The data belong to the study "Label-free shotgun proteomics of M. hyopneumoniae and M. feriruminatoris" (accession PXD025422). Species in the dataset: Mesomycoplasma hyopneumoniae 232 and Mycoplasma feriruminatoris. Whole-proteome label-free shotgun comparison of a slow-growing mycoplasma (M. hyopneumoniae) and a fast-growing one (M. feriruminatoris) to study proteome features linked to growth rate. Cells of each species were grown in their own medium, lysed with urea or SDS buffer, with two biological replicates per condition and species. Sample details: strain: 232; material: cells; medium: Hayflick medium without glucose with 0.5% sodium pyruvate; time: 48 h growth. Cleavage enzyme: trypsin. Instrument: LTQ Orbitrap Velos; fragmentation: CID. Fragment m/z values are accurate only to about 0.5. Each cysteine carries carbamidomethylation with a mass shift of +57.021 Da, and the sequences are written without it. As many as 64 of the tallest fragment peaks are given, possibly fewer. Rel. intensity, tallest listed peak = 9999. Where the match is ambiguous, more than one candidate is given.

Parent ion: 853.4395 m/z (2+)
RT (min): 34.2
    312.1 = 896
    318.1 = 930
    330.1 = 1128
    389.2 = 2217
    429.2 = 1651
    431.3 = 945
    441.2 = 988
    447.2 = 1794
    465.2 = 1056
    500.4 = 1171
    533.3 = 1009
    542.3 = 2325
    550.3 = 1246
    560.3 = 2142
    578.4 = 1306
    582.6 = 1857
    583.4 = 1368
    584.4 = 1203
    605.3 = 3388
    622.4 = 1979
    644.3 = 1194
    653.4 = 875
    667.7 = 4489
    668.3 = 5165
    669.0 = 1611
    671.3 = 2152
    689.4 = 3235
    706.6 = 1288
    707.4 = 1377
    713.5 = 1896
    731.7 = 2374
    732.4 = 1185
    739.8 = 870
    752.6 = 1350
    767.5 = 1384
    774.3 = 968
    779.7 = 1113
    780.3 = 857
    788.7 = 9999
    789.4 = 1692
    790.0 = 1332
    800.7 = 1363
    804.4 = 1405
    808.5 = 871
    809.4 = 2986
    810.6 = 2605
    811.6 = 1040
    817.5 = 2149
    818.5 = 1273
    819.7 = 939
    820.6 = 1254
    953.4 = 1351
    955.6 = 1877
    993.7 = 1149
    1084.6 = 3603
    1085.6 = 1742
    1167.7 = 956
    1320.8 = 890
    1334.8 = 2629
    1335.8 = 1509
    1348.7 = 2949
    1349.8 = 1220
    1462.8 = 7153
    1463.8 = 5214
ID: AVRKEEELETYNPK
Confidence: 98%
PTMs: none
Calculated monoisotopic mass: 1704.8683 Da
Precursor mass error: -2.2 ppm
Backbone bonds with an ion: 6 of 13
Protein's organism: Mesomycoplasma hyopneumoniae
Observed mass: 1704.864 Da
Order taken from the database: A1-E5, E7-L8, T10-Y11, P13-K14
Fragment matches: 1462.8 = b12+, 1463.8 = b12+ 13C, 1084.6 = b9+, 605.3 = y5-NH3+, 1348.7 = b11+, 622.4 = y5+, 713.5 = b6+, 955.6 = b8+, 1085.6 = b9+ 13C, 1349.8 = b11+ 13C, 584.4 = b5+, 993.7 = y8+, 1167.7 = b10-H2O+